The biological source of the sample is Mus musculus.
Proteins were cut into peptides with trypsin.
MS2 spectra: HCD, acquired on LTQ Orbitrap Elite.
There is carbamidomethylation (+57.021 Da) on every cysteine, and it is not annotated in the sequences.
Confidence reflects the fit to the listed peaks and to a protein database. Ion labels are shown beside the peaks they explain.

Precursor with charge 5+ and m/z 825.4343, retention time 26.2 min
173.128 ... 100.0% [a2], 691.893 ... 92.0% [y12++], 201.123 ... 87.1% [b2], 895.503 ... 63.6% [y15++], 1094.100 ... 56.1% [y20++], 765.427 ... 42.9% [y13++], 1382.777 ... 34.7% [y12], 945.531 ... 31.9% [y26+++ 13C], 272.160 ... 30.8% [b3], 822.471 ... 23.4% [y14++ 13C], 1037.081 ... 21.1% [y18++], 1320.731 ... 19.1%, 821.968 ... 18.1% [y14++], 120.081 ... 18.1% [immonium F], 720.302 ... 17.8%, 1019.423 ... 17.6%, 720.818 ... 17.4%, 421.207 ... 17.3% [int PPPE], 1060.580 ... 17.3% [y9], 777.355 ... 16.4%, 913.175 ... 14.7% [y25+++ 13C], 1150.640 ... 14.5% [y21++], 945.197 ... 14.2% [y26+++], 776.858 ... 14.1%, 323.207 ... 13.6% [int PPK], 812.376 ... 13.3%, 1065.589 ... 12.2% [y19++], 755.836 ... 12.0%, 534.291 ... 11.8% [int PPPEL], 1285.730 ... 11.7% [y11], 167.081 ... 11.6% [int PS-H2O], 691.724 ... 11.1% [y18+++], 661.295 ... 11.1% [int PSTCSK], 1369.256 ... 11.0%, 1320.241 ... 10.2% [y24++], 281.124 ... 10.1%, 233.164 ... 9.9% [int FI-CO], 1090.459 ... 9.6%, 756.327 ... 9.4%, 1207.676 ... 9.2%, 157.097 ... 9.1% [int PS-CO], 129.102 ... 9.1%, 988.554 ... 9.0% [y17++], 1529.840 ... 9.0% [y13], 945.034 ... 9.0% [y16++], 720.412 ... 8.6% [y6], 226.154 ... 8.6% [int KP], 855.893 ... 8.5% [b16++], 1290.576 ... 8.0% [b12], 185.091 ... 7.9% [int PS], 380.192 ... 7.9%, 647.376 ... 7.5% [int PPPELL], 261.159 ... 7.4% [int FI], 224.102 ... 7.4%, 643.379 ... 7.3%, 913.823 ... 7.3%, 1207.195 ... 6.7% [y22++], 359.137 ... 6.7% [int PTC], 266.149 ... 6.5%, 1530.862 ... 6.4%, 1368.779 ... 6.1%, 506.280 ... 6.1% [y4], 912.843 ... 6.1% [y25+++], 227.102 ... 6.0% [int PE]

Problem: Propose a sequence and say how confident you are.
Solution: TVAPSTCSKPTCPPPELLGGPSVFIFPPKPKDTLMISR, probability 99%

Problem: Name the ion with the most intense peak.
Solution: Identity of m/z 173.128: a2 - the first 2 residues (TV), charge 1+, minus CO.

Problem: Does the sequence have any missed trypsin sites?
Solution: 1 missed, following K31.

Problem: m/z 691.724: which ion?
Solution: The annotation at m/z 691.724 is y18+++, which stands for the last 18 residues (PSVFIFPPKPKDTLMISR), charge 3+.

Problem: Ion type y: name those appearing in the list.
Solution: y4, y6, y9, y11, y12, y13, y14, y15, y16, y17, y18, y19, y20, y21, y22, y24, y25 and y26.